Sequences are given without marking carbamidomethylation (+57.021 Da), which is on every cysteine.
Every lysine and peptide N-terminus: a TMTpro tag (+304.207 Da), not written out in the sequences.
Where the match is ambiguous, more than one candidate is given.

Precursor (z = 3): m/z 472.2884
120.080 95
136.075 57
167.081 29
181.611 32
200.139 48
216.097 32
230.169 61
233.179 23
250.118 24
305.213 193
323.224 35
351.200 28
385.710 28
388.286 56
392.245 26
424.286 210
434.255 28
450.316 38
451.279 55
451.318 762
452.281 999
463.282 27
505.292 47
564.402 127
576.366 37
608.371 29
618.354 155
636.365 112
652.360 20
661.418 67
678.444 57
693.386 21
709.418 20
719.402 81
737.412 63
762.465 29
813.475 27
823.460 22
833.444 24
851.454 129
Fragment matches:
y1 +K: 451.32
y2 +I: 564.40
y3 +N: 678.44
b1 +F: 452.28
b3 +PS: 636.37
b4 +T: 737.41
b5 +N: 851.45
y3-NH3: 661.42
y4-NH3: 762.47
b3-H2O: 618.35
b4-H2O: 719.40
b5-H2O: 833.44
a1: 424.29
a3: 608.37
a4: 709.42
a5: 823.46
internal TN: 216.10
imm F: 120.08
whole tag: 305.21
Sequence: FPSTNIK (very high)
Mods: only the fixed ones | Elemental formula: C53[13C]14H109N11[15N]4O17 | Calculated monoisotopic mass: 1413.8477 Da | Error: -3.1 ppm | Intensity explained: 81% | From protein: Forkhead box protein K2 (FOXK2, Q01167) | Protein's organism: Homo sapiens | Measured neutral mass: 1413.843 Da

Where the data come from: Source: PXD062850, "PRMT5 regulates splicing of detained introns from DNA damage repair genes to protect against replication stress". The sample originates from Homo sapiens. Peptides were produced with trypsin as the protease. Acquired on Orbitrap Eclipse with HCD.